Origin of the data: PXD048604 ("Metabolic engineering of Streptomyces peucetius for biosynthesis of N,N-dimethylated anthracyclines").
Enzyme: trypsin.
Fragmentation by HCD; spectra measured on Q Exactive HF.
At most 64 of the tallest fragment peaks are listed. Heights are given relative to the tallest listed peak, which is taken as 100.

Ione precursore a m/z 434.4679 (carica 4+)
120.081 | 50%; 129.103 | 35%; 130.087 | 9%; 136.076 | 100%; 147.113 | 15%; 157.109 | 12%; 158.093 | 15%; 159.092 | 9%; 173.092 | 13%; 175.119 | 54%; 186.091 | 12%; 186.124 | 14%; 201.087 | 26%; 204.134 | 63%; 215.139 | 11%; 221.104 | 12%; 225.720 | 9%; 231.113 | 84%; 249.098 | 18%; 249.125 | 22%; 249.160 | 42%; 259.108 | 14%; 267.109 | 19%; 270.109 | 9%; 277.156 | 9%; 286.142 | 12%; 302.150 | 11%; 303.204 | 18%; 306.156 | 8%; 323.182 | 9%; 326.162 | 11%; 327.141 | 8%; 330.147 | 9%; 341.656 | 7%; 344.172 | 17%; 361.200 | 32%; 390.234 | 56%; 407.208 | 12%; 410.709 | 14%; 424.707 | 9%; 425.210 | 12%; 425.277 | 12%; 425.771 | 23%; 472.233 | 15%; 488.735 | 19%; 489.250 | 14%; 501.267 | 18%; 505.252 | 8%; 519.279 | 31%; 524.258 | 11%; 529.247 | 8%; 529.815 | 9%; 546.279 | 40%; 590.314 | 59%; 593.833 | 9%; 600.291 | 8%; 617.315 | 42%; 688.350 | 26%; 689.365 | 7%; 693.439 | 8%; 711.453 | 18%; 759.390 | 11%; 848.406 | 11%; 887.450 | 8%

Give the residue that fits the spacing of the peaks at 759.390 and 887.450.
A difference of 128.060 is observed; it matches glutamine (Q), residue mass 128.059.

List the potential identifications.
YIEHPAHQAAAGQWR
Conf.: confident, 99%

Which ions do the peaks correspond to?
| m/z | ion |
|---|---|
| 136.076 | Imm-Y |
| 157.109 | y1-H2O |
| 158.093 | y1-NH3 |
| 159.092 | Imm-W |
| 175.119 | y1 |
| 249.160 | a2 |
| 277.156 | b2 |
| 306.156 | internal HPA |
| 326.162 | b8+++ |
| 344.172 | y2-NH3 |
| 361.200 | y2 |
| 424.707 | b7++ |
| 472.233 | y3-NH3 |
| 488.735 | b8++ |
| 489.250 | y3 |
| 505.252 | internal PAHQA |
| 524.258 | b9++ |
| 529.247 | y4-NH3 |
| 546.279 | y4 |
| 600.291 | y5-NH3 |
| 617.315 | y5 |
| 688.350 | y6 |
| 759.390 | y7 |
| 848.406 | b7 |
| 887.450 | y8 |

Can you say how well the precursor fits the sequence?
Expected m/z 434.4669; deviation +2.2 ppm.

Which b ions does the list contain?
b2, b7, b8 and b9.